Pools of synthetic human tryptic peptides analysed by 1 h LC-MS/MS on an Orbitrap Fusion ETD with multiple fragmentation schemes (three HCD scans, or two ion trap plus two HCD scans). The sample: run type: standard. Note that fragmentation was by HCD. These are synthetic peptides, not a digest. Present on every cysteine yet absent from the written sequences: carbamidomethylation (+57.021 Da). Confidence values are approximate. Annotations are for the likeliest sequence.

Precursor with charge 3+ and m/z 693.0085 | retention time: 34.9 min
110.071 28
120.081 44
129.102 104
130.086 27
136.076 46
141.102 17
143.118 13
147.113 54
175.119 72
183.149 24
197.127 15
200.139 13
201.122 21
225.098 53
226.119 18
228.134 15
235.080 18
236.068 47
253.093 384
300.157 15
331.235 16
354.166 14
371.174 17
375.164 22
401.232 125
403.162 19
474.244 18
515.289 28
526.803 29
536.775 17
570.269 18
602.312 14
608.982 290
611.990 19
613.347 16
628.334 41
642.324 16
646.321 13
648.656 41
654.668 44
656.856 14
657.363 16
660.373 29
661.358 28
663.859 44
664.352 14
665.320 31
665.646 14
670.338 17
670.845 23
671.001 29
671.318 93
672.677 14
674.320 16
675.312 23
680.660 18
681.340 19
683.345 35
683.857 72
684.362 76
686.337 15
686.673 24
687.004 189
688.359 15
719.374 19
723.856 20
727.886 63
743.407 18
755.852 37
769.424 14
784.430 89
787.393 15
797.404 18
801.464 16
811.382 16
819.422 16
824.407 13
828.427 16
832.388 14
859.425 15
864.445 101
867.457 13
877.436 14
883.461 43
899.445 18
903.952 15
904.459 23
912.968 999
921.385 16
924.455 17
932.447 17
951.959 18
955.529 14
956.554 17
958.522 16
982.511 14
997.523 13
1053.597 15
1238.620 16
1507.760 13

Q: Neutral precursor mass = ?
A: Evaluating 3 × (m/z − 1.00728) gives 2076.004 Da.

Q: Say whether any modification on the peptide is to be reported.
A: No reportable modification.

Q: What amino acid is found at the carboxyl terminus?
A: Arginine, symbol R.

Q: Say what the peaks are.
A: 110.071 imm. H, 175.119 y1, 225.098 a2, 235.080 b2-18, 253.093 b2, 371.174 int PCL, 401.232 y6^2, 403.162 b7-17^2, 515.289 y8^2, 570.269 int PCLQA, 608.982 y15^3, 628.334 y10^2, 654.668 y16^3, 663.859 y11^2, 687.004 prec-18^3, 719.374 y12-17^2, 727.886 y12^2, 784.430 y13^2, 801.464 y6, 864.445 y14^2, 899.445 y7-17, 903.952 y15-18^2, 904.459 y15-17^2, 912.968 y15^2, 951.959 b16^2, 1238.620 y10-17

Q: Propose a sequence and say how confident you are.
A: {"DHPCLQAPELDERLVER": "very strong"}